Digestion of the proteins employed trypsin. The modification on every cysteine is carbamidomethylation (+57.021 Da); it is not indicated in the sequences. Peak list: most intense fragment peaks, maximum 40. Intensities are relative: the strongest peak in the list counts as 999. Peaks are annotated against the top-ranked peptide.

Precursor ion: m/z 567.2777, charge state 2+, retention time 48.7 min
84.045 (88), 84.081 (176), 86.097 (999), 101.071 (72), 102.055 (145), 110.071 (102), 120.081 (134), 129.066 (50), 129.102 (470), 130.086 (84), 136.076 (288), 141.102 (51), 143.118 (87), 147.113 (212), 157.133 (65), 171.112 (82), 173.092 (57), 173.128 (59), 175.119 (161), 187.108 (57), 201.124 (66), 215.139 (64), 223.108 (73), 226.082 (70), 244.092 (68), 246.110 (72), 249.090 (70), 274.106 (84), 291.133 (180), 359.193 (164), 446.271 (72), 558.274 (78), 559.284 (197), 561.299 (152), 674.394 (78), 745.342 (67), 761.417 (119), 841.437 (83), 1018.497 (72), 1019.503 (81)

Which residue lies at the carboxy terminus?
R (arginine).

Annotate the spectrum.
175.119: y1 +R
446.271: y4 +SAL
561.299: y5 +D
761.417: y7 +SL
244.092: b2 +EN
226.082: b2-H2O
102.055: a1
558.274: p-H2O++
274.106: int(DSA)
84.045: imm(E-H2O)
86.097: imm(L/I)

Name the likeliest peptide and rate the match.
ENESLDSALR
How sure: 99%

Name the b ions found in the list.
b2.

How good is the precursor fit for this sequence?
Computed m/z 567.2753, giving +4.2 ppm error.

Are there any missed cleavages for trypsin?
Missed cleavages: none.